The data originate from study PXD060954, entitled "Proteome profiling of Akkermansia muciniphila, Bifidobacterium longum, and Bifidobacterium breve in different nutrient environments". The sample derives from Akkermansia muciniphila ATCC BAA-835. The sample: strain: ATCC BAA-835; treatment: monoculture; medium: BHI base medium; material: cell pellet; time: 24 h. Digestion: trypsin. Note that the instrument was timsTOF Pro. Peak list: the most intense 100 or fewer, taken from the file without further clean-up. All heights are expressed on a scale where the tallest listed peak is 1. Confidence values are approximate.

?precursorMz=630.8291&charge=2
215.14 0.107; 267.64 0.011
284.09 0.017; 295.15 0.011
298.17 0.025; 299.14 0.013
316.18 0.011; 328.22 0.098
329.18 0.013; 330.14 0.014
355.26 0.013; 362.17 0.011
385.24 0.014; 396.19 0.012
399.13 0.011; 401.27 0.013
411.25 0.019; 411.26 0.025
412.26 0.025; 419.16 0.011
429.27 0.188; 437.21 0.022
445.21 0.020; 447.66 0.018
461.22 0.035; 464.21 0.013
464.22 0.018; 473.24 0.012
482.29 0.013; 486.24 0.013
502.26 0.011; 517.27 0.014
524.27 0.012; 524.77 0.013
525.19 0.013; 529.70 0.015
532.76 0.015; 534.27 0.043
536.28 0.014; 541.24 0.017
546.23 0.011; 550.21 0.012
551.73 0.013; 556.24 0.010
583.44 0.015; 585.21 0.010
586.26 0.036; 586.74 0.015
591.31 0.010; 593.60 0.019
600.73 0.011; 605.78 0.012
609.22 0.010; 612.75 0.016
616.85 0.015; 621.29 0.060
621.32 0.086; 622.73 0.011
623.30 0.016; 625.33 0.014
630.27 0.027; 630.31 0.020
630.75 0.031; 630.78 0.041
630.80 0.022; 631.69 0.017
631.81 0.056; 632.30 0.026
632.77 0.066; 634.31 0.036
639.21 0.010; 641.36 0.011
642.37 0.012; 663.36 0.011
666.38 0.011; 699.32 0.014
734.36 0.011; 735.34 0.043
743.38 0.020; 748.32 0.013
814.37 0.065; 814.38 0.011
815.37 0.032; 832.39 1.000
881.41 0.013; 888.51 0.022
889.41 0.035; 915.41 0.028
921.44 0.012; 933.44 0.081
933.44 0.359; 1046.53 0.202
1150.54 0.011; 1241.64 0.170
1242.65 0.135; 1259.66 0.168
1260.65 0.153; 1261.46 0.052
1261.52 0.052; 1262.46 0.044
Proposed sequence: TLITPNSPFDR 0.99
Calculated monoisotopic mass: 1259.6510 Da | Mass error: -5.8 ppm | Share of listed intensity explained: 51% | Bond coverage: 7 of 10 | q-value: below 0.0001 | Species: Akkermansia muciniphila | Observed mass: 1259.644 Da | Order taken from the database: T1-L2, F9-R11
Ions assigned: 215.14 = b2, 328.22 = b3, 401.27 = a4, 411.26 = b4-H2O, 429.27 = b4, 437.21 = y3, 534.27 = y4, 621.29 = y5, 735.34 = y6, 814.38 = y7-H2O, 832.39 = y7, 933.44 = y8, 1046.53 = y9, 1260.65 = precursor